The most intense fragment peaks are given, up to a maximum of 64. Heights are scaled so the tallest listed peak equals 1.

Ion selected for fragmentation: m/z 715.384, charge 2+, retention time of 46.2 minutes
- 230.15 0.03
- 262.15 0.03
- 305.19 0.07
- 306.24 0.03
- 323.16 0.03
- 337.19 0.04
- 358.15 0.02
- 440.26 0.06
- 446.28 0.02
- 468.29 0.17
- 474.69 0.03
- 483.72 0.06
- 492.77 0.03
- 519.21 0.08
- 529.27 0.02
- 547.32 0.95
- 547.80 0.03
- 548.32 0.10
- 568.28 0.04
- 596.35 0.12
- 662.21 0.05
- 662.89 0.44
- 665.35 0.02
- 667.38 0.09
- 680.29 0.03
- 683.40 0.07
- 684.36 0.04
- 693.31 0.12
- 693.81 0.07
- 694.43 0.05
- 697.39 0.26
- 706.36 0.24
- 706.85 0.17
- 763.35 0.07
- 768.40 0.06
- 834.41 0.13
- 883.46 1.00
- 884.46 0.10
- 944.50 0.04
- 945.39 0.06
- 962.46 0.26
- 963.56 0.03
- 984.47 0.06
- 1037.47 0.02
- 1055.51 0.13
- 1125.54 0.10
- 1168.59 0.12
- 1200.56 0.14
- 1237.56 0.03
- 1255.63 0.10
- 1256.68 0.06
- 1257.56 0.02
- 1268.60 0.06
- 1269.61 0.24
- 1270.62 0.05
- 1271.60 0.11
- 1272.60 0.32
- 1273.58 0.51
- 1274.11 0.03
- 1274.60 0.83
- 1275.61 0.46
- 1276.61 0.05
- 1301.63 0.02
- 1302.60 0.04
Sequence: (tmtpro)-YQATDTAISR
Confidence: 0.99
Elemental formula: C55[13C]7H101N15[15N]2O21
Monoisotopic mass: 1428.7533 Da
Explained intensity: 46%
Cleavages seen: 9 of 9
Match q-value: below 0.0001
Measured neutral mass: 1428.753 Da
Order not shown by the fragments: none
Fragment matches:
- 230.15 0.03 ?
- 262.15 0.03 y2+
- 305.19 0.07 ?
- 306.24 0.03 ?
- 323.16 0.03 ?
- 337.19 0.04 ?
- 358.15 0.02 y3-NH3+
- 440.26 0.06 a1+
- 446.28 0.02 y4+
- 468.29 0.17 b1+
- 474.69 0.03 ?
- 483.72 0.06 ?
- 492.77 0.03 ?
- 519.21 0.08 ?
- 529.27 0.02 y5-H2O+
- 547.32 0.95 y5+
- 547.80 0.03 ?
- 548.32 0.10 ?
- 568.28 0.04 a2+
- 596.35 0.12 b2+
- 662.21 0.05 ?
- 662.89 0.44 ?
- 665.35 0.02 ?
- 667.38 0.09 b3+
- 680.29 0.03 ?
- 683.40 0.07 ?
- 684.36 0.04 ?
- 693.31 0.12 ?
- 693.81 0.07 ?
- 694.43 0.05 ?
- 697.39 0.26 ?
- 706.36 0.24 precursor-H2O++
- 706.85 0.17 ?
- 763.35 0.07 y7+
- 768.40 0.06 b4+
- 834.41 0.13 y8+
- 883.46 1.00 b5+
- 884.46 0.10 b5+ iso1
- 944.50 0.04 y9-H2O+
- 945.39 0.06 y9-NH3+
- 962.46 0.26 y9+
- 963.56 0.03 y9+ iso1
- 984.47 0.06 b6+
- 1037.47 0.02 b7-H2O+
- 1055.51 0.13 b7+
- 1125.54 0.10 ?
- 1168.59 0.12 b8+
- 1200.56 0.14 ?
- 1237.56 0.03 b9-H2O+
- 1255.63 0.10 b9+
- 1256.68 0.06 b9+ iso1
- 1257.56 0.02 ?
- 1268.60 0.06 ?
- 1269.61 0.24 ?
- 1270.62 0.05 ?
- 1271.60 0.11 ?
- 1272.60 0.32 ?
- 1273.58 0.51 ?
- 1274.11 0.03 ?
- 1274.60 0.83 ?
- 1275.61 0.46 ?
- 1276.61 0.05 ?
- 1301.63 0.02 ?
- 1302.60 0.04 ?

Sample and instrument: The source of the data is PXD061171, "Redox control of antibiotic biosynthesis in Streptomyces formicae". The sample derives from Streptomyces formicae. Conditions of this sample: material: whole-cell biomass; medium: SFM agar; time: 5 days growth. For digestion, trypsin was used. Peptides were fragmented with CID and the spectra were recorded on Orbitrap Eclipse. Fragments were measured at unit resolution, so match them within 0.5 m/z.